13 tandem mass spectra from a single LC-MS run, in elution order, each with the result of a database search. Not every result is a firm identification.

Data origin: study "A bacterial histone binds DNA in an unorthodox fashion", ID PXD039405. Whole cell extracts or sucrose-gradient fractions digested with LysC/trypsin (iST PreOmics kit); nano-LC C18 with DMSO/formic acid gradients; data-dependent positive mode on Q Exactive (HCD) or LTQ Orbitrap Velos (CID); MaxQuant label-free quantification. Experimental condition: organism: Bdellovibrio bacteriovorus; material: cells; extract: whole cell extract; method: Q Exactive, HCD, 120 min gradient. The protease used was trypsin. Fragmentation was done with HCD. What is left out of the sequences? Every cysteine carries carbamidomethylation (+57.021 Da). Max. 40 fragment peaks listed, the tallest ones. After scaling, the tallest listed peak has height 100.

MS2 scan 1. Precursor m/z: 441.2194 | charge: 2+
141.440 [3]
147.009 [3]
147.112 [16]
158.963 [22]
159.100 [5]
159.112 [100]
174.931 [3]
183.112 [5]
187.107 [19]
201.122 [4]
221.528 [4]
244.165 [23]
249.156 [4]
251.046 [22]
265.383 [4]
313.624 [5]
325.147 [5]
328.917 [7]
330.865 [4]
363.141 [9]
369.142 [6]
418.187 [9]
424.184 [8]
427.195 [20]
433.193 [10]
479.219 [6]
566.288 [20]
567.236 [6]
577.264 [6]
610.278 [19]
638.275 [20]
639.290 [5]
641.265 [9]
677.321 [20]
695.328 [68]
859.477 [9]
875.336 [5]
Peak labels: {"y1 +K": 147.112, "y2 +P": 244.165, "y7": 695.328, "b2 +SV": 187.107, "b6": 567.236, "b7 +A": 638.275, "y7-H2O": 677.321, "a2": 159.112, "a7": 610.278}
Best match: SVEASAAPK, carrying a sodium ion in place of a proton (+21.982 Da) at an undetermined site (confidence 90%)

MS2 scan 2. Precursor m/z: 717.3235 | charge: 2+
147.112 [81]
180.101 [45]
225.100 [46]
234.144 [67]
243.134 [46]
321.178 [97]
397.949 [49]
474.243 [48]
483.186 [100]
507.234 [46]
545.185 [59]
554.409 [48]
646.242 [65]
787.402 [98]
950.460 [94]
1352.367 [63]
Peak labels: {"y1 +K": 147.112, "y2 +S": 234.144, "y3 +S": 321.178, "y7": 787.402, "y8 +Y": 950.460, "b4": 483.186, "b5 +Y": 646.242}
Best match: TEDHYGYVFSSK as its M+1 isotope (confidence 90%)

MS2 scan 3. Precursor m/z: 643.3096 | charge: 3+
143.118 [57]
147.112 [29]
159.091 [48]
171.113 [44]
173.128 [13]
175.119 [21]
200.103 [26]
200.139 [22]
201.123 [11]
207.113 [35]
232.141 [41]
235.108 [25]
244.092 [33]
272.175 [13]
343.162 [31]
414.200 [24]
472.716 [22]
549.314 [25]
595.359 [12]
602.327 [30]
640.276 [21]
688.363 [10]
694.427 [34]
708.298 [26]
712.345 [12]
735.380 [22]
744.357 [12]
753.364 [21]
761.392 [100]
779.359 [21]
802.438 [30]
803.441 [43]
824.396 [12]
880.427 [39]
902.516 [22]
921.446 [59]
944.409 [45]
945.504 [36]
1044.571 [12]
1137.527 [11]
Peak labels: {"y1 +R": 175.119, "y2 +G": 232.141, "y6": 708.298, "y8++ +HV": 472.716, "y14++": 779.359, "b2 +AV": 171.113, "y8-CH4SO": 880.427, "a2": 143.118, "int AGA": 200.103, "int GAD": 244.092, "imm. W": 159.091}
Best match: AVAQAGADWIHVDVM(ox)DGR as its M+1 isotope (confidence 80%) / AVAEAGADWIHVDVM(ox)DGR (confidence 5%)

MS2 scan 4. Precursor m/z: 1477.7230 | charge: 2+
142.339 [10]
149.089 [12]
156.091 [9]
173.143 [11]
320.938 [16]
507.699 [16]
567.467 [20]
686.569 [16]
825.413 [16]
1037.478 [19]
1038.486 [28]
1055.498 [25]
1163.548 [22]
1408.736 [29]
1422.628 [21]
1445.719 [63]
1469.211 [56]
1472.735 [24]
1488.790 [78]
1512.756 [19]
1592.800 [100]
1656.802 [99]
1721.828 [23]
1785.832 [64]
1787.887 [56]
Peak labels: {"y10": 1163.548, "y13 +PVL": 1472.735, "y15 +PS": 1656.802, "y16 +E": 1785.832, "b9": 1055.498, "y13-CH4SO": 1408.736, "b9-H2O": 1037.478, "b9-NH3": 1038.486}
Best match: EVVDLQENQIEPSPVLGNEHAM(ox)SFVR as its M+1 isotope (confidence 60%)

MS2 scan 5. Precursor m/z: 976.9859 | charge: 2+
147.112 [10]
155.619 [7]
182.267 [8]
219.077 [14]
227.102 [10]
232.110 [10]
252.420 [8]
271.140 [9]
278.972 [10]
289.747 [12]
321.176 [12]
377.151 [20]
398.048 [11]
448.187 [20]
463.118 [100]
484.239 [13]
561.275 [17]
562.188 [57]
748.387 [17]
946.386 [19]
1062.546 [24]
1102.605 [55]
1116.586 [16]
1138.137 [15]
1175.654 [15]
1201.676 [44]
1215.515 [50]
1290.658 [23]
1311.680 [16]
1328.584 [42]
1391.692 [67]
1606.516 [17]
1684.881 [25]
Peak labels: {"y1 +K": 147.112, "y3 +SS": 321.176, "y7": 748.387, "y10 +SNL": 1062.546, "y12 +DI": 1290.658, "y13 +T": 1391.692, "b4": 377.151, "b5 +A": 448.187, "b6 +I": 561.275}
Best match: ASAM(ox)AITDISNLNAELSSK as its M+1 isotope (confidence 90%)

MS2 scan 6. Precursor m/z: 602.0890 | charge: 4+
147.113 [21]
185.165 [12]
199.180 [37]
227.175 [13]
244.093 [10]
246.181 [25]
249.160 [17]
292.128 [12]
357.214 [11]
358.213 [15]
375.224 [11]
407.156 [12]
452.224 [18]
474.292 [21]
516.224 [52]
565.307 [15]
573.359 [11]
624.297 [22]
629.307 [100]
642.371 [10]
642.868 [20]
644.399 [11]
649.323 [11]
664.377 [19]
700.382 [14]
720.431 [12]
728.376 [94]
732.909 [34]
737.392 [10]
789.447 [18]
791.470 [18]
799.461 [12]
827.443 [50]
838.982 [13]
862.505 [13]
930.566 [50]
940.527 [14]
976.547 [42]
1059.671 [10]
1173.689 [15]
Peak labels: {"y1 +K": 147.113, "y2 +V": 246.181, "y3 +E": 375.224, "y4 +V": 474.292, "y5 +V": 573.359, "y6 +F": 720.431, "y8 +PI": 930.566, "y10 +DK": 1173.689, "y12++ +YQ": 732.909, "y13++ +L": 789.447, "y14++ +V": 838.982, "b4": 516.224, "b5 +L": 629.307, "b6 +V": 728.376, "b7 +V": 827.443, "b8 +L": 940.527, "y3-H2O": 357.214, "y11-H2O++": 642.371, "y11-NH3++": 642.868, "b4-CH4SO": 452.224, "b5-CH4SO": 565.307, "b6-CH4SO": 664.377, "a6": 700.382, "int QD": 244.093, "int YQ": 292.128, "int PIF": 358.213, "int YQD": 407.156}
Best match: M(ox)RPDLVVLYQDKPIFVVEVK as its M+1 isotope (confidence 99%)

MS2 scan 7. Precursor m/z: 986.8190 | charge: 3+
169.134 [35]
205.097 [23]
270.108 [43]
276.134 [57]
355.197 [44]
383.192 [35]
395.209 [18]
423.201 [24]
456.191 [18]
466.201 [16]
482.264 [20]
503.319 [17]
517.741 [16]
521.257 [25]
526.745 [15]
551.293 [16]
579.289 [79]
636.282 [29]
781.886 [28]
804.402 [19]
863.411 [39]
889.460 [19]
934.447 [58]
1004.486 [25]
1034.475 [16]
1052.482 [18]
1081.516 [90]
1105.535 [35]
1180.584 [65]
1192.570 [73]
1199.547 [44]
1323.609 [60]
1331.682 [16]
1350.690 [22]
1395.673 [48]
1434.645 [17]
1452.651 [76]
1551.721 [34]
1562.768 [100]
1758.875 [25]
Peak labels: {"y5": 521.257, "y6 +D": 636.282, "y8 +NI": 863.411, "y9 +A": 934.447, "y10 +F": 1081.516, "y11 +V": 1180.584, "y13 +GI": 1350.690, "y15 +PD": 1562.768, "y15++": 781.886, "y17 +PV": 1758.875, "b4++": 205.097, "b5 +G": 466.201, "b6 +L": 579.289, "b8 +PQ": 804.402, "b10 +M(ox)T": 1052.482, "b10++": 526.745, "b11 +F": 1199.547, "b13 +PV": 1395.673, "y8-H2O++": 423.201, "b10-H2O": 1034.475, "b10-H2O++": 517.741, "b13-CH4SO": 1331.682, "a6": 551.293, "int PDG": 270.108, "int PDGI": 383.192, "int PDGIV": 482.264}
Best match: AAHEGLPQM(ox)TFPVPDGIVFANIDSETGK as its M+1 isotope (confidence 99%)

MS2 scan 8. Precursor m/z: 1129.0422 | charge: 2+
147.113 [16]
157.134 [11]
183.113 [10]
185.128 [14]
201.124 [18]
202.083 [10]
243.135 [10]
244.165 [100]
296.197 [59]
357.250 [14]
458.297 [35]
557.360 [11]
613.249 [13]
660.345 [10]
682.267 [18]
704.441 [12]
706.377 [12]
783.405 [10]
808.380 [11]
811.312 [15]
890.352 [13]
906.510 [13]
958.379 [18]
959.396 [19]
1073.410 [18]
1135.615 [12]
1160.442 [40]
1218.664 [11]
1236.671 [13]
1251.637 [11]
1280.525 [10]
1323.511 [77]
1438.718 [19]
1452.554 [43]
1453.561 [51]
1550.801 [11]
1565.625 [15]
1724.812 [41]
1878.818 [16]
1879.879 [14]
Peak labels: {"y1 +K": 147.113, "y2 +P": 244.165, "y3 +L": 357.250, "y4 +T": 458.297, "y5 +V": 557.360, "y8 +AMF": 906.510, "y10 +TQ": 1135.615, "y11 +T": 1236.671, "y13 +SD": 1438.718, "y16 +N(deam)GN": 1724.812, "b2 +AL": 185.128, "y11-H2O": 1218.664, "a2": 157.134, "int SGG": 202.083}
Best match: ALSGGFN(deam)GNSDTTQAMFVTLPK (confidence 80%) / ALSGGFNGN(deam)SDTTQAMFVTLPK (confidence 10%)

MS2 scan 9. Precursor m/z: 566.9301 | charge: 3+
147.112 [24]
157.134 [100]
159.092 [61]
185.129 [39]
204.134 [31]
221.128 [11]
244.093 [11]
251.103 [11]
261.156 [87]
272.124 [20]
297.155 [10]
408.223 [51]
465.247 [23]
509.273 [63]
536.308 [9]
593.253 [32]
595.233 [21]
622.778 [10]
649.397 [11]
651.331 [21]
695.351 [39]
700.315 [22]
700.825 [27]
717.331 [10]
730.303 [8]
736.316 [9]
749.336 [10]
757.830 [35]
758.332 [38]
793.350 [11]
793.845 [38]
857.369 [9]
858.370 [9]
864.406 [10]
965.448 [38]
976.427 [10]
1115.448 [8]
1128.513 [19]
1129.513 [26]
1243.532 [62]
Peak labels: {"y1 +K": 147.112, "y2 +G": 204.134, "y3 +G": 261.156, "y4 +F": 408.223, "y5 +T": 509.273, "y6 +W": 695.351, "y10": 1243.532, "y12++ +GV": 700.315, "y13++ +D": 757.830, "y14++ +A": 793.350, "b2 +LA": 185.129, "b6": 593.253, "b8 +YT": 857.369, "a2": 157.134, "int ADG": 244.093, "int DGV": 272.124, "imm. W": 159.092, "y13++ isotope": 758.332, "b8 isotope": 858.370}
Best match: LADGVDYTFWTFGGK with a sodium ion in place of a proton (+21.982 Da); the site is not settled (confidence 90%)

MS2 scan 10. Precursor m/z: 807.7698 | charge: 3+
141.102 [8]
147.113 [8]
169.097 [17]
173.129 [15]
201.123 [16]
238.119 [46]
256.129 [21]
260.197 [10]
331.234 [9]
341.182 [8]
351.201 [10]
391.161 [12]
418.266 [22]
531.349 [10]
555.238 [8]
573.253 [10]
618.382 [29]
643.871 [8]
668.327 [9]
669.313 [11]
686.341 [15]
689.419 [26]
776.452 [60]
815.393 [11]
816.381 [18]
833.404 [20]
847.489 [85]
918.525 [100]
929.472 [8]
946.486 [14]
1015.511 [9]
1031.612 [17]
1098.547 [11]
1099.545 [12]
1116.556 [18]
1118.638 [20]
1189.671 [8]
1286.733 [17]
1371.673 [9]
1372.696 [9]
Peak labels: {"y1 +K": 147.113, "y2 +L": 260.197, "y3 +A": 331.234, "y4 +S": 418.266, "y5 +L": 531.349, "y6 +S": 618.382, "y7 +A": 689.419, "y8 +S": 776.452, "y9 +A": 847.489, "y10 +A": 918.525, "y11 +I": 1031.612, "y12 +S": 1118.638, "y13 +A": 1189.671, "y14 +P": 1286.733, "y14++": 643.871, "b2 +IS": 201.123, "b6": 686.341, "b7 +F": 833.404, "b8 +L": 946.486, "b6-H2O": 668.327, "b6-NH3": 669.313, "b7-H2O": 815.393, "b7-NH3": 816.381, "b9-H2O": 1015.511, "b10-H2O": 1116.556, "b13-H2O": 1371.673, "a2": 173.129, "int PA-CO": 141.102, "int PA": 169.097, "int PAS-H2O": 238.119, "int PAS": 256.129, "int NEF": 391.161}
Best match: ISLENEFLSTPASIAASASLSALK as its M+1 isotope (confidence 99%)

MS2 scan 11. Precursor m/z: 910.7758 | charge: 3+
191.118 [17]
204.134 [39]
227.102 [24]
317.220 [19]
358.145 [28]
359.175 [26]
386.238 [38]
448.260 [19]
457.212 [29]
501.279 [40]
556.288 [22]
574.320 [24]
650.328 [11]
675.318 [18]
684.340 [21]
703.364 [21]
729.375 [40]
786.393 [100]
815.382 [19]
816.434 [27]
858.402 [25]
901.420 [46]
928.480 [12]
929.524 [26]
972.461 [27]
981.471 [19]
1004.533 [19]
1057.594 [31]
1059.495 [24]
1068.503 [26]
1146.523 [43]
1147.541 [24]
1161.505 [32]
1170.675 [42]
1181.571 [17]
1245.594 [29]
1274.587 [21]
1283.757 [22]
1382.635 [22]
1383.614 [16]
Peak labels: {"y2 +GK": 204.134, "y3 +L": 317.220, "y4 +M": 448.260, "y9": 981.471, "y10 +S": 1068.503, "y13 +GEQ": 1382.635, "b6": 675.318, "a2": 191.118}
Best match: AFPEMVVQMISIGEQSGTM(ox)DIMLGK as its M+2 isotope (confidence 85%)

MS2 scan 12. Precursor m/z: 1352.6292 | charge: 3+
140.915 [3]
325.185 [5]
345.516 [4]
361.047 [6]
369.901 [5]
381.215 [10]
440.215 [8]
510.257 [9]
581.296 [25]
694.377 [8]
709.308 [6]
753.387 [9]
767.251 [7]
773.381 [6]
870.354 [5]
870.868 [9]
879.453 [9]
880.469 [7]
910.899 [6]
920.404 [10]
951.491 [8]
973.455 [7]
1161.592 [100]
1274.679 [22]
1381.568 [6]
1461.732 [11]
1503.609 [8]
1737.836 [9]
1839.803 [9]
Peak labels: {"y3 +FSK": 381.215, "y4 +E": 510.257, "y5 +A": 581.296, "y6 +L": 694.377, "y8 +GQ": 879.453, "y11 +PNA": 1161.592, "y12 +L": 1274.679, "y16": 1737.836, "b7": 773.381, "b9 +AE": 973.455, "int PVQ": 325.185, "int PVQD": 440.215}
Best match: GYPVQDLAENCSFEEVAFLM(ox)YNGELPNAGQLAEFSK as its M+2 isotope (confidence 85%)

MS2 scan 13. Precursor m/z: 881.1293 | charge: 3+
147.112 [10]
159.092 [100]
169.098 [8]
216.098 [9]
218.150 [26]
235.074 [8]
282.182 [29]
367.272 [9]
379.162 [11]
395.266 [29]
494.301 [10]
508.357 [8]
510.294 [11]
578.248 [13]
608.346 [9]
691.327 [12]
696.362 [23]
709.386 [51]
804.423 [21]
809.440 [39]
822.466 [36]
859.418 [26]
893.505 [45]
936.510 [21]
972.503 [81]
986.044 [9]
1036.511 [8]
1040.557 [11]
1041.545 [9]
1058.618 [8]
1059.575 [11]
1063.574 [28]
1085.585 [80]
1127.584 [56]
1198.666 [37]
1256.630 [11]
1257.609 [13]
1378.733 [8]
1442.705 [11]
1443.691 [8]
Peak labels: {"y1 +K": 147.112, "y2 +A": 218.150, "y4 +YL": 494.301, "y5 +N": 608.346, "y6 +T": 709.386, "y7 +I": 822.466, "y8 +A": 893.505, "y9 +M(ox)": 1040.557, "y10 +S": 1127.584, "y11 +E": 1256.630, "y12 +W": 1442.705, "b3 +IPA": 282.182, "b4 +I": 395.266, "b5 +I": 508.357, "b8 +DGE": 809.440, "b9 +Y": 972.503, "b10 +I": 1085.585, "b11 +L": 1198.666, "y10-CH4SO": 1063.574, "a4": 367.272, "int PA": 169.098, "int TN": 216.098, "int SM(ox)": 235.074, "int TNY": 379.162, "int PAIID": 510.294, "imm. W": 159.092}
Best match: IPAIIDGEYILWESM(ox)AITNYLAK as its M+1 isotope (confidence 99%)